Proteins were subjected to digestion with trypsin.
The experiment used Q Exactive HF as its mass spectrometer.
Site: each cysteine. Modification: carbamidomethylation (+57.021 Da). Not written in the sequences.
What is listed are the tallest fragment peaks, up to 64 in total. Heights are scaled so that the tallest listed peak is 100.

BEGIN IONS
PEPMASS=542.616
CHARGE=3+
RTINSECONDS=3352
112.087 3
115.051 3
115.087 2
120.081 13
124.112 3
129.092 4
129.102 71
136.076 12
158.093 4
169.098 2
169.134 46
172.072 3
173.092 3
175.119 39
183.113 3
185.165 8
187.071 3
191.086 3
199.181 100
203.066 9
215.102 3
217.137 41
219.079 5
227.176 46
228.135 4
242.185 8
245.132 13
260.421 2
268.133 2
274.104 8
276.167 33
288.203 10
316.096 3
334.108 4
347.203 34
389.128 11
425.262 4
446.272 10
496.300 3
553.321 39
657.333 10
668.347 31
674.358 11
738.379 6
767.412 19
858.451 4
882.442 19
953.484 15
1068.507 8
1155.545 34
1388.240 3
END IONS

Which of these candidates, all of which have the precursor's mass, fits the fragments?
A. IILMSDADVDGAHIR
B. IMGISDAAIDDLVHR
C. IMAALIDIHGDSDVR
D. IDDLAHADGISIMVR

IILMSDADVDGAHIR, choice A.

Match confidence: 99%
Fragment ions: 199.181 is a2+, 227.176 is b2+, 217.137 is LM-CO internal, 175.119 is y1+, 553.321 is y5+, 1155.545 is y11+, 668.347 is y6+, 767.412 is y7+, 882.442 is y8+, 953.484 is y9+, 245.132 is LM internal, 389.128 is SDAD internal, 288.203 is y2+, 203.066 is SD internal, 1068.507 is y10+, 274.104 is SDA internal, 219.079 is MS internal, 425.262 is y3+, 334.108 is MSD internal, 158.093 is y1-NH3+, 191.086 is MS-CO internal, 112.087 is immonium R-NH3, 496.300 is y4+, 187.071 is DA internal, 316.096 is MSD-H2O internal, 215.102 is DV internal